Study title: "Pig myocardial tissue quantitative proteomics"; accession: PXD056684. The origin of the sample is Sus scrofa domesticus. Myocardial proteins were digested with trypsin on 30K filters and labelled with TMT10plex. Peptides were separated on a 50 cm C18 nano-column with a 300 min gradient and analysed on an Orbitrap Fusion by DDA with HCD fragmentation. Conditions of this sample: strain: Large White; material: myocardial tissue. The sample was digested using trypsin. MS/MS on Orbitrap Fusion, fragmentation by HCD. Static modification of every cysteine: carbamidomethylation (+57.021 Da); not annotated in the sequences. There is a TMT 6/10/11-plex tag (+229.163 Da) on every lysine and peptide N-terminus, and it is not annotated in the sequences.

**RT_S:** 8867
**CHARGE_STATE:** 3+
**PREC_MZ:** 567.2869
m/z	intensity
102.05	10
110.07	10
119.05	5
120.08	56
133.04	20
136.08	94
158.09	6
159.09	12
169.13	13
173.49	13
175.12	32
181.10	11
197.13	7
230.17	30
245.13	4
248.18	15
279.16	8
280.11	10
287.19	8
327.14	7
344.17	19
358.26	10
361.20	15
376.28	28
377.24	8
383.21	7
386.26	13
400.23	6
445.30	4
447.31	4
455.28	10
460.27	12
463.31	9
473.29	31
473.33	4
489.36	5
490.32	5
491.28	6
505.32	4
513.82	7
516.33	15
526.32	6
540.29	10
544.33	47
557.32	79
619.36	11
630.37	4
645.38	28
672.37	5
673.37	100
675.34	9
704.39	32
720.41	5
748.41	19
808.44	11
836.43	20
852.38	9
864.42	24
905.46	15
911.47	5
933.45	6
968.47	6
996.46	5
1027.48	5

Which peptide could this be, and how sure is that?
GVSAEYCFPVWR
Certainty: high

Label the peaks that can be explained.
175.12 is y1, 361.20 is y2, 460.27 is y3, 557.32 is y4, 279.16 is y4^2+, 704.39 is y5, 864.42 is y6, 1027.48 is y7, 287.19 is b1, 386.26 is b2, 473.29 is b3, 544.33 is b4, 673.37 is b5, 836.43 is b6, 996.46 is b7, 158.09 is y1-NH3, 344.17 is y2-NH3, 540.29 is y4-NH3, 455.28 is b3-H2O, 526.32 is b4-H2O, 358.26 is a2, 445.30 is a3, 516.33 is a4, 645.38 is a5, 808.44 is a6, 968.47 is a7, 169.13 is internal PV-CO, 197.13 is internal PV, 245.13 is internal FP, 383.21 is internal PVW, 102.05 is imm(E), 120.08 is imm(F), 133.04 is imm(C(cam)), 136.08 is imm(Y), 159.09 is imm(W), 230.17 is intact tag

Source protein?
Sorting and assembly machinery component 50 homolog (SAMM50, A0A8D0RR00), residues 289 to 300 (shared; other genes: 2).